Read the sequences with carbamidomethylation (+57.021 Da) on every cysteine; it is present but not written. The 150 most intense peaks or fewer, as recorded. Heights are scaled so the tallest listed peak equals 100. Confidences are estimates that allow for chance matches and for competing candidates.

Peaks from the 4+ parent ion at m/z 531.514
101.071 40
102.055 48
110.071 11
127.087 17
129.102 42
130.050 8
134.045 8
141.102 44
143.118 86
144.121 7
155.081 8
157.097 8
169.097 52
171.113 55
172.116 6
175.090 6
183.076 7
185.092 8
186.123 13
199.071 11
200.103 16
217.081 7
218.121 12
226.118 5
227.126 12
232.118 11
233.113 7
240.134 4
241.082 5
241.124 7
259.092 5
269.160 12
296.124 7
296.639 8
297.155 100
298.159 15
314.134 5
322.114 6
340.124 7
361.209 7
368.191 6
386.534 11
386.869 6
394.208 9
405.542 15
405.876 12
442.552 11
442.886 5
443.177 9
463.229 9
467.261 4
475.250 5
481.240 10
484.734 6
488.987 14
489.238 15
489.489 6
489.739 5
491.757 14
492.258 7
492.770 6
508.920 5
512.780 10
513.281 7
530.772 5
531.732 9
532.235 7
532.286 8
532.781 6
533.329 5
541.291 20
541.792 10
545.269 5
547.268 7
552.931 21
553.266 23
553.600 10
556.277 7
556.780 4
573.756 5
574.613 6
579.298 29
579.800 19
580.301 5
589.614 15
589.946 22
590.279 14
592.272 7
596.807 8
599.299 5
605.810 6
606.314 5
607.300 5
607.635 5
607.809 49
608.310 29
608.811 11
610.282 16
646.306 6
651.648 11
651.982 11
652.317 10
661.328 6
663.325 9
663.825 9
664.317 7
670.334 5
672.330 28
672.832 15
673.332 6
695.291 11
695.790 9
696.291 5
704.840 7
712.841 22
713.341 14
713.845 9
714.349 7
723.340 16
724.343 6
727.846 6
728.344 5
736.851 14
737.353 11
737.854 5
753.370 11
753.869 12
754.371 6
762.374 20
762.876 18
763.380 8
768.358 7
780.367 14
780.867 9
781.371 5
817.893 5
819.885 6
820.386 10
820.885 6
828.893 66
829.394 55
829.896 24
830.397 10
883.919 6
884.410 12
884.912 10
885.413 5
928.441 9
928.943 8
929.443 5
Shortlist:
  VAPAQPSEEGPGRKDENKVD: near certain
Formula: C88H143N27O34
Matched intensity: 59%
Protein: Eukaryotic translation initiation factor 4B (EIF4B, P23588)
Protein positions: 512-531
Order taken from the database: V1-A2, A4-Q5, P11-E16
Explained peaks:
| m/z | ion |
|---|---|
| 134.05 | y1 |
| 233.11 | y2 |
| 361.21 | y3 |
| 475.25 | y4 |
| 579.30 | y10++ |
| 386.53 | y10+++ |
| 607.81 | y11++ |
| 405.54 | y11+++ |
| 672.33 | y12++ |
| 736.85 | y13++ |
| 780.37 | y14++ |
| 828.89 | y15++ |
| 552.93 | y15+++ |
| 928.44 | y17++ |
| 651.65 | y18+++ |
| 488.99 | y18++++ |
| 171.11 | b2 |
| 467.26 | b5 |
| 599.30 | y11-NH3++ |
| 663.33 | y12-H2O++ |
| 727.85 | y13-H2O++ |
| 819.89 | y15-H2O++ |
| 820.39 | y15-NH3++ |
| 883.92 | y16-H2O++ |
| 884.41 | y16-NH3++ |
| 762.37 | b8-H2O |
| 143.12 | a2 |
| 240.13 | internal-APA |
| 296.12 | internal-PSE-H2O |
| 297.16 | internal-PAQ |
| 314.13 | internal-PSE |
| 368.19 | internal-APAQ |
| 394.21 | internal-PAQP |
| 443.18 | internal-PSEE |
| 481.24 | internal-PAQPS |
| 610.28 | internal-PAQPSE |
| 101.07 | imm. Q |
| 102.06 | imm. E |
| 144.12 | a2 13C |
| 172.12 | b2 13C |
| 298.16 | internal-PAQ 13C |
| 386.87 | y10+++ 13C |
| 405.88 | y11+++ 13C |
| 489.24 | y18++++ 13C |
| 489.49 | y18++++ 13C2 |
| 489.74 | y18++++ 13C3 |
| 553.27 | y15+++ 13C |
| 553.60 | y15+++ 13C2 |
| 579.80 | y10++ 13C |
| 580.30 | y10++ 13C2 |
| 608.31 | y11++ 13C |
| 608.81 | y11++ 13C2 |
| 651.98 | y18+++ 13C |
| 652.32 | y18+++ 13C2 |
| 663.83 | y12-H2O++ 13C |
| 672.83 | y12++ 13C |
| 673.33 | y12++ 13C2 |
| 728.34 | y13-H2O++ 13C |
| 737.35 | y13++ 13C |
| 737.85 | y13++ 13C2 |
| 763.38 | b8-H2O 13C |
| 780.87 | y14++ 13C |
| 781.37 | y14++ 13C2 |
| 820.89 | y15-NH3++ 13C |
| 829.39 | y15++ 13C |
| 829.90 | y15++ 13C2 |
| 830.40 | y15++ 13C3 |
| 884.91 | y16-NH3++ 13C |
| 885.41 | y16-NH3++ 13C2 |
| 928.94 | y17++ 13C |
| 929.44 | y17++ 13C2 |

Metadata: The specimen is from Homo sapiens. Sample details: method: strong cation exchange fractionation; extract: strong cation exchange peptide fraction; fraction: SCX fraction 4. For these spectra the fragmentation method was HCD.